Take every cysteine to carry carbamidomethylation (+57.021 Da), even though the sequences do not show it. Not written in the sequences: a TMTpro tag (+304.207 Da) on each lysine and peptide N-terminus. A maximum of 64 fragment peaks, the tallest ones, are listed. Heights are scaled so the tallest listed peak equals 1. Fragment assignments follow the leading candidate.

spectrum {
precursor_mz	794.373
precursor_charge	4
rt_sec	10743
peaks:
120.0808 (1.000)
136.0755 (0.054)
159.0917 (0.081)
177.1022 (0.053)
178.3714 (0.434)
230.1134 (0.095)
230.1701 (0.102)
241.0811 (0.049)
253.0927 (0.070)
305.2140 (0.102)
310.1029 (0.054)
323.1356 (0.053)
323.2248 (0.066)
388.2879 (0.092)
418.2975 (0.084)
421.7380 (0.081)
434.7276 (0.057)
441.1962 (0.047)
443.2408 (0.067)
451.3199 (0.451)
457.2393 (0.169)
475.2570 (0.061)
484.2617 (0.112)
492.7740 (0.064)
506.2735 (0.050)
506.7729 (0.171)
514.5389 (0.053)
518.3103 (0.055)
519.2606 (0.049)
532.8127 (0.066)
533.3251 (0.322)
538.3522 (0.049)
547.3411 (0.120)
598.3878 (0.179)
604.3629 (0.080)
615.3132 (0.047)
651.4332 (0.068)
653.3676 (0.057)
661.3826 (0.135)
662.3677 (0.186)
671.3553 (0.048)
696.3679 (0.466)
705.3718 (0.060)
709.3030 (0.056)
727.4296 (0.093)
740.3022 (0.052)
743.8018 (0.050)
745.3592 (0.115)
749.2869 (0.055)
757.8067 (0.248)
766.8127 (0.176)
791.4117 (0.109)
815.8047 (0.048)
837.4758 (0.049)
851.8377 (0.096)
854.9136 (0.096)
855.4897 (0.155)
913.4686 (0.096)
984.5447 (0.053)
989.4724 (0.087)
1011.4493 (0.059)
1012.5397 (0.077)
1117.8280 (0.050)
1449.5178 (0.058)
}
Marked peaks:
y1+: 451.3199
y2+: 598.3878
y3+: 727.4296
y4+: 855.4897
b1+: 418.2975
b2+: 547.3411
b3+: 604.3629
b4+: 661.3826
y4-H2O+: 837.4758
b7-H3PO4+: 1011.4493
F immonium: 120.0808
intact tag: 305.2140
Best match: IEGGS(ph)S(ph)NVFSMFEQTQIQEFK - 0.70; IEGGS(ph)SNVFS(ph)MFEQTQIQEFK - 0.10
The site of the modification is ambiguous.
Precursor neutral mass: 3173.463 Da

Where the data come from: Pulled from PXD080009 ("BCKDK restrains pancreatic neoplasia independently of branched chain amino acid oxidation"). Taxon: Mus musculus. The sample: material: pancreas tissue; extract: phosphopeptide enrichment (Fe-NTA). Protein digestion was performed with trypsin. Instrument: Orbitrap Fusion Lumos; fragmentation: HCD.